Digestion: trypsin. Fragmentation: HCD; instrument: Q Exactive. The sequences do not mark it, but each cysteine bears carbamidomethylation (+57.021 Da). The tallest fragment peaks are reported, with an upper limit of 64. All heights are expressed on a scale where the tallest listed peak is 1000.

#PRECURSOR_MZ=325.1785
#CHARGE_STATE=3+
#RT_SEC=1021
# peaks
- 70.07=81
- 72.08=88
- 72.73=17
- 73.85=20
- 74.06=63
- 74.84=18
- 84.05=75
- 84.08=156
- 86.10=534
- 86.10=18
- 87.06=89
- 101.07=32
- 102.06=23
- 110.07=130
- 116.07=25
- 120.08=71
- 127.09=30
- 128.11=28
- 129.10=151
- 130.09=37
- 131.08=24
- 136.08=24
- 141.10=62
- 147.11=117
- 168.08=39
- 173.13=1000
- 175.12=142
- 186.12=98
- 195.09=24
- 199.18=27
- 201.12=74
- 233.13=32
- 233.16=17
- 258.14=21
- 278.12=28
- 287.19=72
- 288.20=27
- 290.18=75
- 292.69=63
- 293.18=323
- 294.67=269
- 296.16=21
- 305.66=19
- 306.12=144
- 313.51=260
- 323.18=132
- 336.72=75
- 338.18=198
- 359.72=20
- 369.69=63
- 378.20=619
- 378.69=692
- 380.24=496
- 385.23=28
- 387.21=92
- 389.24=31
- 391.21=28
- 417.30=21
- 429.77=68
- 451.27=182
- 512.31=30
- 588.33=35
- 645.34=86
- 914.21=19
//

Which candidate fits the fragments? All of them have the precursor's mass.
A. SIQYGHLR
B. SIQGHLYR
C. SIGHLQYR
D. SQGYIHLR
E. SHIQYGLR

Choice B, SIQGHLYR. In terms of matched b and y ions, the counts are 6 for A, 9 for B, 5 for C, 2 for D and 3 for E.

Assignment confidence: almost certain, 99%
Fragment matches: 175.12 (y1 +R); 338.18 (y2 +Y); 451.27 (y3 +L); 588.33 (y4 +H); 294.67 (y4 2+); 645.34 (y5 +G); 323.18 (y5 2+); 387.21 (y6 2+ +Q); 201.12 (b2 +SI); 378.69 (y6-NH3 2+); 173.13 (a2); 195.09 (internal GH); 84.05 (immonium Q-NH3); 86.10 (immonium L/I); 101.07 (immonium Q); 110.07 (immonium H); 136.08 (immonium Y)